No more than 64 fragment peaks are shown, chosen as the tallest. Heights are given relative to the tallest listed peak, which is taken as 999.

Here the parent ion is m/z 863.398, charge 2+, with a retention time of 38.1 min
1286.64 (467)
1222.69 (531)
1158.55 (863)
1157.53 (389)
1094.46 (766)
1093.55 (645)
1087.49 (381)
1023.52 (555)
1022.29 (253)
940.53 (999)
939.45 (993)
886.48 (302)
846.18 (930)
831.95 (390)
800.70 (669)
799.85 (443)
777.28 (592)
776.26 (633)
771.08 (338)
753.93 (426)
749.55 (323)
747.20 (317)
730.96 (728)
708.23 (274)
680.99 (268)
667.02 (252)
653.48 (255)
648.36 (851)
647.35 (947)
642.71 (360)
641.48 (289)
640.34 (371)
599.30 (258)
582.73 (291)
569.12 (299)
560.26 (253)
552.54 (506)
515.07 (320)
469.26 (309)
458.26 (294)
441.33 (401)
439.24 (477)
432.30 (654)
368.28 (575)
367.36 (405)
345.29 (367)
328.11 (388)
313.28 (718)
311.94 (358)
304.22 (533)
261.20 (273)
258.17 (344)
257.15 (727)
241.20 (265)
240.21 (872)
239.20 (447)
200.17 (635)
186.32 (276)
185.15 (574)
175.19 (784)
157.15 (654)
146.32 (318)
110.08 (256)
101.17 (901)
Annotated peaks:
m/z 157.15: a2
m/z 175.19: y1
m/z 185.15: b2
m/z 304.22: y2
m/z 313.28: b3
m/z 432.30: y3
m/z 441.33: b4
m/z 560.26: y4
m/z 640.34: b6
m/z 647.35: y5
m/z 776.26: y6
m/z 939.45: y7
m/z 1157.53: y9
Peptide call: LAQQQAM[Oxidation]YESQQER
Probability: 99%
Mods: oxidation on M7; Formula: C70H112N22O27S; Calculated monoisotopic mass: 1724.7788 Da; Share of listed intensity explained: 25%; Bond coverage: 12 of 13; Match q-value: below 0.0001; Observed mass: 1724.781 Da; Stretches of unproven order: L1-A2

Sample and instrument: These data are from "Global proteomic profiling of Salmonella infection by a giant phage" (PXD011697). Sample species: Salmonella phage SPN3US. The sample: material: cells; medium: M9CA medium with glucose. The proteins underwent trypsin digestion. Data acquired on Orbitrap Fusion Lumos. MS2 resolution: low (0.5 m/z tolerance).